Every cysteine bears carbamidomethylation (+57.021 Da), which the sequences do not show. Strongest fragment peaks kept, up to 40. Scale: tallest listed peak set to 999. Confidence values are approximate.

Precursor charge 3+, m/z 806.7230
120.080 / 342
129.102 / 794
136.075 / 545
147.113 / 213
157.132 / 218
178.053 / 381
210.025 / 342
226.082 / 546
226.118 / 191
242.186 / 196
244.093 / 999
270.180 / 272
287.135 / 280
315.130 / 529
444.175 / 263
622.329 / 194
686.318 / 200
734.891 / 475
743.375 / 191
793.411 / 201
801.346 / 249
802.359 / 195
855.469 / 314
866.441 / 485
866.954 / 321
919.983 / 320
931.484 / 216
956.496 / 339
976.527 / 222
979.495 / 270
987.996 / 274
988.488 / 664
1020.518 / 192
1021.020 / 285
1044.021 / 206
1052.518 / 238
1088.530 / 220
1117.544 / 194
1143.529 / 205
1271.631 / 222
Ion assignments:
- b2, 244.09
- y1-H2O, 129.10
- b2-H2O, 226.08
- Imm-Y, 136.08
- b3, 315.13
- Imm-F, 120.08
- y18-CH4SO^2 M+1, 1021.02
- a3, 287.14
- y17^2, 988.00
- b4, 444.18
- y7, 801.35
- y18^2, 1052.52
- y11, 1271.63
- y1, 147.11
- y10, 1143.53
- y6, 686.32
- int(IK), 242.19
- y18-CH4SO^2, 1020.52
Sequence: (fo)-TNAENEFVTIKKDVDGAYM(ox)TK
Reliability: strong, 90%
PTMs: formylation on the N-terminus and oxidation on M19
Molecular formula: C104H164N26O38S
Precursor mass error: +2.1 ppm
Cleavages seen: 8 of 20
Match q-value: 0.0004
Protein's organism: Homo sapiens
Neutral mass: 2417.147 Da
Residues the ladder does not order: T1-N2, N5-I10, K12-V14, G16-T20

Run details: Source species: Mus musculus. Recorded for this sample: material: keratinocytes; genotype: Cre-inducible TurboID-MAP3K1 transgenic. Protease: trypsin. Note that the data were acquired on Orbitrap Eclipse with HCD fragmentation.